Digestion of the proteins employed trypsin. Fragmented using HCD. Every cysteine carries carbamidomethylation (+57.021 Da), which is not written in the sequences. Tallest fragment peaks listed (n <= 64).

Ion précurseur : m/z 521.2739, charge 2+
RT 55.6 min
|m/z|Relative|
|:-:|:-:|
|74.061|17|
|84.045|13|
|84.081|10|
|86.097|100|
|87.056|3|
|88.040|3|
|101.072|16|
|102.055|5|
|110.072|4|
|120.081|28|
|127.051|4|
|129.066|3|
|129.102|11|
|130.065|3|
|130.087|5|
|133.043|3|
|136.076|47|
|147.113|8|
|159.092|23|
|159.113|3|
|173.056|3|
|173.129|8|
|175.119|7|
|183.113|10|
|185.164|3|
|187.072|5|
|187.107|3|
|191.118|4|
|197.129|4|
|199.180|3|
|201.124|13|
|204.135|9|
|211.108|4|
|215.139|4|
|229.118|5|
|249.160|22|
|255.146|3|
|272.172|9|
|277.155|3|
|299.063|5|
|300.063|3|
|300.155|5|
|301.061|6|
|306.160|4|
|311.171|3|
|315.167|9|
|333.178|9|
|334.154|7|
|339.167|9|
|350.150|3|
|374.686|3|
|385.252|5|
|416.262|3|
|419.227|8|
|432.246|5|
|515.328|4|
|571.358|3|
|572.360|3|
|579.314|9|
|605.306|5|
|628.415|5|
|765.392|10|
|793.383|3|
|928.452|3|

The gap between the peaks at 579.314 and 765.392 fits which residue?
Delta = 186.078; match: tryptophan (W) (residue mass 186.079).

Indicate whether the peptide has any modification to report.
Modifications to report: none.

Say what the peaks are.
147.11 [y1+], 204.14 [y2+], 333.18 [y3+], 432.25 [y4+], 579.31 [y5+], 765.39 [y6+], 928.45 [y7+], 277.16 [b2+], 129.10 [y1-H2O+], 130.09 [y1-NH3+], 187.11 [y2-NH3+], 315.17 [y3-H2O+], 374.69 [y6-NH3++], 249.16 [a2+], 187.07 [internal-EG], 201.12 [internal-VE-CO], 211.11 [internal-VE-H2O], 229.12 [internal-VE], 306.16 [internal-WF-CO], 334.15 [internal-WF], 350.15 [internal-YW], 84.05 [immonium E-H2O], 84.08 [immonium K-NH3], 86.10 [immonium L/I], 102.06 [immonium E], 120.08 [immonium F], 136.08 [immonium Y], 159.09 [immonium W]

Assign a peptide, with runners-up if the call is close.
LYWFVEGK - 0.99

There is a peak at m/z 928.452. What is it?
The ion y7+ gives the peak at m/z 928.452; it corresponds to the last 7 residues (YWFVEGK), charge 1+.

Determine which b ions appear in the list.
b2.

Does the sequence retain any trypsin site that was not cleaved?
Zero missed sites.

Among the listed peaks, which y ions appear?
y1, y2, y3, y4, y5, y6 and y7.